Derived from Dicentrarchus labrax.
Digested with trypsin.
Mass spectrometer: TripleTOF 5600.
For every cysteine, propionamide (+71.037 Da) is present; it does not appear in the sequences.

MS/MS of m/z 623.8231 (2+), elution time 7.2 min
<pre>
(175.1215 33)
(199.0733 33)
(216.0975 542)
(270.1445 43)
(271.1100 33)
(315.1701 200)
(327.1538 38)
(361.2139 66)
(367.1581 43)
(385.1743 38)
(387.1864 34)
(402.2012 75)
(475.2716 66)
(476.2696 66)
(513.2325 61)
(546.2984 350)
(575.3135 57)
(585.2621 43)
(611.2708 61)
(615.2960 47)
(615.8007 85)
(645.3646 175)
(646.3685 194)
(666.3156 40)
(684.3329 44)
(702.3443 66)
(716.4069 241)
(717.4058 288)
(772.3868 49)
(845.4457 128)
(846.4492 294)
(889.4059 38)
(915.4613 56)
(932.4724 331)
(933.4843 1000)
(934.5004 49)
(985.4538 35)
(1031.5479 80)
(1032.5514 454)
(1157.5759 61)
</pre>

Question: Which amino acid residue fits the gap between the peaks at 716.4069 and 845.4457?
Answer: gap=129.0388; residue=glutamate (E); residue mass=129.0426

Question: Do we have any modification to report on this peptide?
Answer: No.

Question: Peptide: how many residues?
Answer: The peptide has 12 residues.

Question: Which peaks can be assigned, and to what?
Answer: 175.1215: y1+ +R; 361.2139: y3+ +SV; 475.2716: y4+ +N; 546.2984: y5+ +A; 645.3646: y6+ +V; 716.4069: y7+ +A; 845.4457: y8+ +E; 932.4724: y9+ +S; 1031.5479: y10+ +V; 216.0975: b2+ +TN; 315.1701: b3+ +V; 402.2012: b4+ +S; 772.3868: b8+; 915.4613: y9-NH3+; 199.0733: b2-NH3+; 385.1743: b4-NH3+; 513.2325: b5-H2O+; 585.2621: b6-NH3+; 684.3329: b7-NH3+; 387.1864: int VSEA

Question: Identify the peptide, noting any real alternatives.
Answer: TNVSEAVANSVR - very high

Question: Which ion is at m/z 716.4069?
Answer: The ion observed at m/z 716.4069 is y7+. It represents the last 7 residues (AVANSVR), charge 1+.

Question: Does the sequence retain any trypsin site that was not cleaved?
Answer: The peptide contains none.